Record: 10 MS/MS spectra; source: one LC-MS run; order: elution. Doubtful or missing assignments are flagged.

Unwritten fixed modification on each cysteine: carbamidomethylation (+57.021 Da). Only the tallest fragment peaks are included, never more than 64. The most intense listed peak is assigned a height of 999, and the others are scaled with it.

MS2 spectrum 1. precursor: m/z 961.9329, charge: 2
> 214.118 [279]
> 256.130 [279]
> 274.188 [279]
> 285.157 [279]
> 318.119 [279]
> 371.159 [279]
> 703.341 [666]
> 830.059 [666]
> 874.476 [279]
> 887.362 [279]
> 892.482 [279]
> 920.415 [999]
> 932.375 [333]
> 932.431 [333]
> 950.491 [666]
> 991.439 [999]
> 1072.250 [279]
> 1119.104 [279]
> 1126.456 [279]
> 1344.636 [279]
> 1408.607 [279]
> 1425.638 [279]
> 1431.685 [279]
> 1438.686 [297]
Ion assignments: 274.188 -> y2 | 920.415 -> y8 | 991.439 -> y9 | 1408.607 -> y14 | 214.118 -> b2 | 285.157 -> b3 | 703.341 -> b7 | 932.431 -> b10 | 1425.638 -> b16-CH4SO
Proposed sequence: NVAVMTSGGDAPGM[+15.9949]NACVR [good]
Precursor error: +3.5 ppm; Bonds covered: 7 of 18; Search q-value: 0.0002; Neutral mass: 1921.851 Da

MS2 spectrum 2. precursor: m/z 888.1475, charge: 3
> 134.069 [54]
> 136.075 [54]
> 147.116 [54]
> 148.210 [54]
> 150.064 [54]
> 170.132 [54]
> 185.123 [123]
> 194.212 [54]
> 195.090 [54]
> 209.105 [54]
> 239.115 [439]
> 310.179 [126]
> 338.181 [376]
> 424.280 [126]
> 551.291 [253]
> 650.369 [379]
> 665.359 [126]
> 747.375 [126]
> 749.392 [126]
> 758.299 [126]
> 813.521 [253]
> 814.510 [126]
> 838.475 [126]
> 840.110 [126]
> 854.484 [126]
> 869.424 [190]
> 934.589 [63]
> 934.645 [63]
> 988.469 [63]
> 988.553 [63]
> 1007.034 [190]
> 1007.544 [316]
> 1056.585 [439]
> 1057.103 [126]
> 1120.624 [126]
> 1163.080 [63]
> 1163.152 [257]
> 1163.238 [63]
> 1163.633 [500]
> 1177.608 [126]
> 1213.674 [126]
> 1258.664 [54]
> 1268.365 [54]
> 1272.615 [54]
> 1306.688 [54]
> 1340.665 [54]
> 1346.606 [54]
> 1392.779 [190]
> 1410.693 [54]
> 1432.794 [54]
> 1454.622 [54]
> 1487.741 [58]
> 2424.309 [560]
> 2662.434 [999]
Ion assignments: 147.116 -> y1 | 310.179 -> y2 | 1007.034 -> y19(2+) | 1163.152 -> y22(2+) | 2424.309 -> y23 | 239.115 -> b2 | 338.181 -> b3 | 551.291 -> b5 | 650.369 -> b6 | 1056.585 -> b10 | 1258.664 -> b24(2+) | 2662.434 -> precursor | 136.075 -> Y immonium | 1007.544 -> y19(2+) 13C
Proposed sequence: THVNVVVIGHVDSGKSTTTGHLIYK [good]
Precursor error: -1.2 ppm; Bonds covered: 7 of 24; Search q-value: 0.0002; Neutral mass: 2661.421 Da

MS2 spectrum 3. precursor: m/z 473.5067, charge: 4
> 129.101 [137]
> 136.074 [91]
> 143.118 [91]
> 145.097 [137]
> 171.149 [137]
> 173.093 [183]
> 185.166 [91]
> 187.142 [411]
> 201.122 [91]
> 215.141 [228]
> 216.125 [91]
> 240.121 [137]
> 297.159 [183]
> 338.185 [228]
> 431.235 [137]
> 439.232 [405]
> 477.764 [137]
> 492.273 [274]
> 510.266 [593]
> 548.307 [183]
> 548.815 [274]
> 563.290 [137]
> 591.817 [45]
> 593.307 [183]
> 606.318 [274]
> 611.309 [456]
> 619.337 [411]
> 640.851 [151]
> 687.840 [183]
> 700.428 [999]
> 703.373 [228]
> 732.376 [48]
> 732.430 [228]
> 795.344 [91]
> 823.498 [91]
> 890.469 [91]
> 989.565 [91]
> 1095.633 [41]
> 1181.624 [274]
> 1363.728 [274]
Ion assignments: 338.185 -> y2 | 439.232 -> y3 | 510.266 -> y4 | 611.309 -> y5 | 619.337 -> b5 | 477.764 -> b8(2+) | 1181.624 -> b11 | 640.851 -> b12(2+) | 593.307 -> y5-H2O | 297.159 -> y5-H2O(2+) | 1363.728 -> b13-H2O | 563.290 -> internal PHTAVG | 136.074 -> Y immonium
Proposed sequence: KYVLDPHTAVGVTATYR [good]
Precursor error: -1.2 ppm; Bonds covered: 7 of 16; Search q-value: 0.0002; Neutral mass: 1889.998 Da

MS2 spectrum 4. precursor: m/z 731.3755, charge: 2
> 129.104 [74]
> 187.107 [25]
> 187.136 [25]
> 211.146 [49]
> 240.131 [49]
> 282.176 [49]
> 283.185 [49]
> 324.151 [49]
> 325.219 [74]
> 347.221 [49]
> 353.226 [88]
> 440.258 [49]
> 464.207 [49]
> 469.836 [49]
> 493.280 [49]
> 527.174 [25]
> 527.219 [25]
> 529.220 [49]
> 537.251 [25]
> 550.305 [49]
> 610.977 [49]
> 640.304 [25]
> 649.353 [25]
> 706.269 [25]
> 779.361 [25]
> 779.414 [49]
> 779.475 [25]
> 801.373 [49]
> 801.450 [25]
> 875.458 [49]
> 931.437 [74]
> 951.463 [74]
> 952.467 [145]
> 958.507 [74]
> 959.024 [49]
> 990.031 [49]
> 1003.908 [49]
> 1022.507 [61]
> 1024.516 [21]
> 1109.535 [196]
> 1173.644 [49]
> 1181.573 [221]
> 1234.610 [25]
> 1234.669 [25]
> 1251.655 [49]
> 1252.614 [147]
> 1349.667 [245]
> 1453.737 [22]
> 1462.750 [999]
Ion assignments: 779.414 -> y7 | 951.463 -> y9 | 1022.507 -> y10 | 1109.535 -> y11 | 211.146 -> b2 | 282.176 -> b3 | 440.258 -> b5 | 129.104 -> y1-H2O | 493.280 -> b6-H2O | 550.305 -> b7-H2O
Proposed sequence: LPAASAGDMVMATVK [good]
Precursor error: -0.2 ppm; Bonds covered: 6 of 14; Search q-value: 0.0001; Neutral mass: 1460.736 Da

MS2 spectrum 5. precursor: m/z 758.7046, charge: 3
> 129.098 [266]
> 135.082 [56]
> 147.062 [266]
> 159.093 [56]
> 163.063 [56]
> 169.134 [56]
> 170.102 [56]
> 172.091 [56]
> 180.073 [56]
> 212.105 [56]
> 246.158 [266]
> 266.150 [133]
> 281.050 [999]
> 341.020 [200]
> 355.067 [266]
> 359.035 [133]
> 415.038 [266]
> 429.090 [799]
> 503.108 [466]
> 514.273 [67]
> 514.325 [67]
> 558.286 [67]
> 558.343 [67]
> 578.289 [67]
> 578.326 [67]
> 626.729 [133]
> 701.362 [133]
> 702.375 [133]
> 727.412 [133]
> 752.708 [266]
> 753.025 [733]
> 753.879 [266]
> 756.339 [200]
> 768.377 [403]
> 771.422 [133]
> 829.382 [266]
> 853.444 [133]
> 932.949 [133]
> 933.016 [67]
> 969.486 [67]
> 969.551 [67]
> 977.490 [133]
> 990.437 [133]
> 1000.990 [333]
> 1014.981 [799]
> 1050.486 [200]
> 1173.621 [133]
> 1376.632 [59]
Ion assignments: 246.158 -> y2 | 266.150 -> y4(2+) | 753.879 -> y12(2+) | 932.949 -> y15(2+) | 768.377 -> b7 | 1014.981 -> b17(2+) | 1050.486 -> b18(2+) | 514.273 -> y4-NH3 | 990.437 -> y8-NH3 | 1376.632 -> y11-NH3 | 977.490 -> b9-NH3 | 752.708 -> precursor-H2O(3+) | 753.025 -> precursor-NH3(3+)
Proposed sequence: GPVRENDILCLMESEREAR [tentative]
Neutral mass: 2273.092 Da

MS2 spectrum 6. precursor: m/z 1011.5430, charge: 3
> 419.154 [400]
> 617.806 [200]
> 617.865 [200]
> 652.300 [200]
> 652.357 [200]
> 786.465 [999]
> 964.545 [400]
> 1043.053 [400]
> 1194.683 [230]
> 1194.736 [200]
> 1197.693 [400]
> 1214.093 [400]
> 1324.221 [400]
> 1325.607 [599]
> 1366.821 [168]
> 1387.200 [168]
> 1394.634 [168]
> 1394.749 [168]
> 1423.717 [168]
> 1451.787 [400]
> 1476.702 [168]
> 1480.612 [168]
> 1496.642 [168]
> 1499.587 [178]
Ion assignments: 786.465 -> y8 | 1194.683 -> y12 | 1394.749 -> y14 | 1451.787 -> y15 | 1387.200 -> b28(2+)
Proposed sequence: TERYPNPLIIQGAGAGAEVTAHGVLADALK [tentative]
Neutral mass: 3031.607 Da

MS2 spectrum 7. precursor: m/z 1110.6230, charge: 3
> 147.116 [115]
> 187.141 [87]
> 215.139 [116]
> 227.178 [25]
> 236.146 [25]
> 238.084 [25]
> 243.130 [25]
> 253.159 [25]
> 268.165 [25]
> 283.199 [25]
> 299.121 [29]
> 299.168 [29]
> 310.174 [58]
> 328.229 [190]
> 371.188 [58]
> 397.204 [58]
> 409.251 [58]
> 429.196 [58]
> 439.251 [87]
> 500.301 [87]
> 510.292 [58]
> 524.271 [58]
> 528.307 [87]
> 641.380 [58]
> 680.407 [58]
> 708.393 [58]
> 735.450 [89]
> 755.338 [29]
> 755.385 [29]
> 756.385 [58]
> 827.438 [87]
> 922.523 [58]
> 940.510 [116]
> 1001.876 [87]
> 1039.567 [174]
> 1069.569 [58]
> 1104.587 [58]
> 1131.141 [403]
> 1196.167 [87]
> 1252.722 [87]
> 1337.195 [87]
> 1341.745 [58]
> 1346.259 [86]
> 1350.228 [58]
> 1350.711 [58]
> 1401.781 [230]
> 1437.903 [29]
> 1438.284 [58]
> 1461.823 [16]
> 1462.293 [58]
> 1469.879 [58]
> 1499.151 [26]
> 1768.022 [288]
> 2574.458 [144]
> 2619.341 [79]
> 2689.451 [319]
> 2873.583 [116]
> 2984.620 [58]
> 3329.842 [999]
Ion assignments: 147.116 -> y1 | 310.174 -> y2 | 409.251 -> y3 | 524.271 -> y4 | 1469.879 -> y12 | 735.450 -> y12(2+) | 1131.141 -> y19(2+) | 2574.458 -> y22 | 2689.451 -> y23 | 1401.781 -> y24(2+) | 2873.583 -> y25 | 215.139 -> b2 | 328.229 -> b3 | 528.307 -> b5 | 641.380 -> b6 | 827.438 -> b8 | 1069.569 -> b10 | 2984.620 -> y26-H2O | 439.251 -> b4-H2O | 510.292 -> b5-H2O | 922.523 -> b9-H2O | 187.141 -> a2 | 3329.842 -> precursor | 429.196 -> internal EAID
Proposed sequence: TLLEAIDAIEPPQRPTDKPLRLPLQDVYK [good]
Precursor error: +2.3 ppm; Bonds covered: 13 of 28; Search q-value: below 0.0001; Neutral mass: 3328.847 Da

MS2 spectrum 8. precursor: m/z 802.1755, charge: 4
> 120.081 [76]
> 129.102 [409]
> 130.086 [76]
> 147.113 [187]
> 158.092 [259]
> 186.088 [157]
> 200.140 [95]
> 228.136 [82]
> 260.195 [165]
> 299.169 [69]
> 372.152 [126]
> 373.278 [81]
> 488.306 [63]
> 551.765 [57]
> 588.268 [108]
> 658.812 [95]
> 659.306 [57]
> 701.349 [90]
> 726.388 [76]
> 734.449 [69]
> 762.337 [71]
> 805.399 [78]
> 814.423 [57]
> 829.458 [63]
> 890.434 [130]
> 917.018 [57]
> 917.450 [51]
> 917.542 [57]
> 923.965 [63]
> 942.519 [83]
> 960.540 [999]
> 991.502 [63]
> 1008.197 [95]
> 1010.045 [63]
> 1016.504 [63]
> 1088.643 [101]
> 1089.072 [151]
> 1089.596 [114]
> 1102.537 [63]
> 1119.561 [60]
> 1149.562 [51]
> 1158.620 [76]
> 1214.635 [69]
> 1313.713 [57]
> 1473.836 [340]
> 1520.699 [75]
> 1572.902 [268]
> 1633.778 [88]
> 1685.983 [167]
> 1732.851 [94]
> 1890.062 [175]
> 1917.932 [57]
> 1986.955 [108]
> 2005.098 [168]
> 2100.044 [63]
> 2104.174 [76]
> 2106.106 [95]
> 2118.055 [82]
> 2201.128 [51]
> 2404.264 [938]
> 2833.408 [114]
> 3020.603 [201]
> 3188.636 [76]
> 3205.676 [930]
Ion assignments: 147.113 -> y1 | 260.195 -> y2 | 373.278 -> y3 | 488.306 -> y4 | 734.449 -> y6 | 960.540 -> y8 | 1088.643 -> y9 | 1473.836 -> y14 | 1572.902 -> y15 | 1685.983 -> y16 | 917.018 -> y17(2+) | 1890.062 -> y18 | 2005.098 -> y19 | 2104.174 -> y20 | 1158.620 -> y22(2+) | 3020.603 -> y28 | 186.088 -> b2 | 372.152 -> b4 | 762.337 -> b7 | 890.434 -> b8 | 1102.537 -> b10 | 551.765 -> b10(2+) | 658.812 -> b12(2+) | 1520.699 -> b14 | 1633.778 -> b15 | 1732.851 -> b16 | 923.965 -> b18(2+) | 1917.932 -> b19 | 2118.055 -> b21 | 2833.408 -> b27 | 129.102 -> y1-H2O | 130.086 -> y1-NH3 | 942.519 -> y8-H2O | 1986.955 -> b20-H2O | 2100.044 -> b21-H2O | 158.092 -> a2 | 3205.676 -> precursor | 588.268 -> internal PEFVD | 701.349 -> internal PEFVDI | 120.081 -> F immonium
Proposed sequence: NAGEFKDKPDVDGFLVGGASLKPEFVDIIK [firm]
Precursor error: +0.7 ppm; Bonds covered: 20 of 29; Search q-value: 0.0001; Neutral mass: 3204.673 Da
Likely interfering peptide: NLASVSKEILGTAQSVGCRVEGK (3+), giving 228.136 -> b2 | 299.169 -> b3 | 805.399 -> y7 | 991.502 -> y9 | 1119.561 -> y10

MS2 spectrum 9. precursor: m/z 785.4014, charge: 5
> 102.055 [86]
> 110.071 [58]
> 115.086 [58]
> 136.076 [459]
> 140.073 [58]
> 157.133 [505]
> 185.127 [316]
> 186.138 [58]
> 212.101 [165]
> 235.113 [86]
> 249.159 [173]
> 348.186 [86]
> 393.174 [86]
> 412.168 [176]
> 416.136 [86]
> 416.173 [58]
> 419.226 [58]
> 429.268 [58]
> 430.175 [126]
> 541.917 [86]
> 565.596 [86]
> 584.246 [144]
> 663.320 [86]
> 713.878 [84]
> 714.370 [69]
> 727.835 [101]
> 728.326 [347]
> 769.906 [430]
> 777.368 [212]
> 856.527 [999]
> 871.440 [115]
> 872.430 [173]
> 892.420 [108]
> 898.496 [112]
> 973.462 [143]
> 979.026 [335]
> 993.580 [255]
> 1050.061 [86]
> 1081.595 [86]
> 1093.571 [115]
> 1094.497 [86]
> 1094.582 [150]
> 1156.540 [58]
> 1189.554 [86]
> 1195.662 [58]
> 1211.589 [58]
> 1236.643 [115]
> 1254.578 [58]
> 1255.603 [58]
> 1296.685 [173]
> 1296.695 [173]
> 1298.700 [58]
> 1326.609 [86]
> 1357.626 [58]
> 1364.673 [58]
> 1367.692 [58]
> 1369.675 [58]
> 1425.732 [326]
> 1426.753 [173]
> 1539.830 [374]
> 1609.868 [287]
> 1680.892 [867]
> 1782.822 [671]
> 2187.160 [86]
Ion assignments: 856.527 -> y8 | 993.580 -> y9 | 1195.662 -> y11 | 1296.695 -> y12 | 1425.732 -> y13 | 769.906 -> y14(2+) | 1609.868 -> y15 | 1680.892 -> y16 | 979.026 -> y18(2+) | 1050.061 -> y20(2+) | 1093.571 -> y21(2+) | 185.127 -> b2 | 1364.673 -> b26(2+) | 157.133 -> a2 | 212.101 -> internal PN | 393.174 -> internal SAAY | 419.226 -> internal AAYI | 430.175 -> internal PNMS | 102.055 -> E immonium | 110.071 -> H immonium | 136.076 -> Y immonium
Proposed sequence: ALPNMSVWRPADGNEVSAAYIAALETDSHPSIIALSR [good]
Precursor error: +0.6 ppm; Bonds covered: 12 of 36; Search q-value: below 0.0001; Neutral mass: 3921.971 Da

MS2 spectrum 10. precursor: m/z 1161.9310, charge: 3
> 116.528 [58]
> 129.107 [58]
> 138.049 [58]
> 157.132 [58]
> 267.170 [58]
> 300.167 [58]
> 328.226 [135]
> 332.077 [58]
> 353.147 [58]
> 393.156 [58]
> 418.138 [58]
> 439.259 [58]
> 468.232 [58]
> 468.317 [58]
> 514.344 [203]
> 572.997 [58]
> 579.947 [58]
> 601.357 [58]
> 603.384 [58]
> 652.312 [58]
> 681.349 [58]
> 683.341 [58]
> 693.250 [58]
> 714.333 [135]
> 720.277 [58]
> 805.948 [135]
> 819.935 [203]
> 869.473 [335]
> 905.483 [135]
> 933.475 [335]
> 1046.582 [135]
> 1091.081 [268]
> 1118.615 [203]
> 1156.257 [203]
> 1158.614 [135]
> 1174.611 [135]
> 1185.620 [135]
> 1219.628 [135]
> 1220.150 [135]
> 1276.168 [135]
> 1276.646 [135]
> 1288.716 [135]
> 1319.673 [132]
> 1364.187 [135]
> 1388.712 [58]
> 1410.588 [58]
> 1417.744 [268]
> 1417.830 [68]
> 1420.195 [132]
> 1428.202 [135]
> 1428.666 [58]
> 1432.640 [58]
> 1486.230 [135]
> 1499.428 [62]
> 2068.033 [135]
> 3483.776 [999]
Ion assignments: 933.475 -> y9 | 1174.611 -> y11 | 1428.202 -> y25(2+) | 514.344 -> b5 | 905.483 -> b8 | 1388.712 -> b12 | 819.935 -> b14(2+) | 869.473 -> b15(2+) | 2068.033 -> b18 | 1091.081 -> b19(2+) | 1219.628 -> b21(2+) | 1276.168 -> b22(2+) | 1319.673 -> b23(2+) | 300.167 -> y3-NH3 | 1156.257 -> precursor-NH3(3+) | 3483.776 -> precursor
Proposed sequence: KKASVDEFPLCIHLVSNELEQLSSEALEAAR [good]
Precursor error: -0.1 ppm; Bonds covered: 12 of 30; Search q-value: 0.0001; Neutral mass: 3482.771 Da

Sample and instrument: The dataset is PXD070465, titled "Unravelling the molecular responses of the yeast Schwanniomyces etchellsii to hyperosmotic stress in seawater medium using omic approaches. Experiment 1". Experimental condition: organism: Schwanniomyces etchellsii; strain: CECT 11406; material: yeast cells. Proteins were cut into peptides with trypsin. MS instrument: TripleTOF 6600+.